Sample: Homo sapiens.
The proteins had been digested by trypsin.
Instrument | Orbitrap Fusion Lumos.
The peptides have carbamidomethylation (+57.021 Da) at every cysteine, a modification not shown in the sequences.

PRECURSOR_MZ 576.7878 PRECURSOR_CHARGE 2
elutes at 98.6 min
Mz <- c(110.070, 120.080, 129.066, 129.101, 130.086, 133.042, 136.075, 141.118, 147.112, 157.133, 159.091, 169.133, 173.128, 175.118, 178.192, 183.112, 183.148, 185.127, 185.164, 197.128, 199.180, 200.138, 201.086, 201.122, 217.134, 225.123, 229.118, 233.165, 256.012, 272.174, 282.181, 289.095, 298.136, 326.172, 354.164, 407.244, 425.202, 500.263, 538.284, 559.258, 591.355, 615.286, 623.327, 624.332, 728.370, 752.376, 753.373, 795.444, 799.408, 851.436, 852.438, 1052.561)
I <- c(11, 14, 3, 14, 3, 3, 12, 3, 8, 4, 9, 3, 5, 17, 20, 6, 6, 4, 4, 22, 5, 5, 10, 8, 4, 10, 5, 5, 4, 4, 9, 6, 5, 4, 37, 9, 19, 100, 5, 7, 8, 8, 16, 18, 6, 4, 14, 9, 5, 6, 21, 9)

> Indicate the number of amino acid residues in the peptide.
10 residues in total.

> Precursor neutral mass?
Computed: 1151.561 Da. Method: (m/z − 1.00728) × 2.

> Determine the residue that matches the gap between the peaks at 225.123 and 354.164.
Difference 129.041, in line with glutamate (E) (residue mass 129.043).

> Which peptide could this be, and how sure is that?
(-17.03)-QIEALDPPMR, 0.99

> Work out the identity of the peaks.
175.118 (y1+); 500.263 (y4+); 615.286 (y5+); 728.370 (y6+); 799.408 (y7+); 225.123 (b2+); 354.164 (b3+); 425.202 (b4+); 538.284 (b5+); 197.128 (a2+); 326.172 (a3+); 157.133 (internal-AL-CO); 185.127 (internal-AL); 201.086 (internal-EA); 201.122 (internal-LD-CO); 229.118 (internal-LD)

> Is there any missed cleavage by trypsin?
Count: 0.

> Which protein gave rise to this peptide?
TRAF-type zinc finger domain-containing protein 1 (TRAFD1, O14545), residues 171 to 180.

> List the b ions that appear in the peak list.
b2, b3, b4 and b5.

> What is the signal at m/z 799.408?
The peak at m/z 799.408 is assigned to y7+, which represents the last 7 residues (ALDPPMR), charge 1+.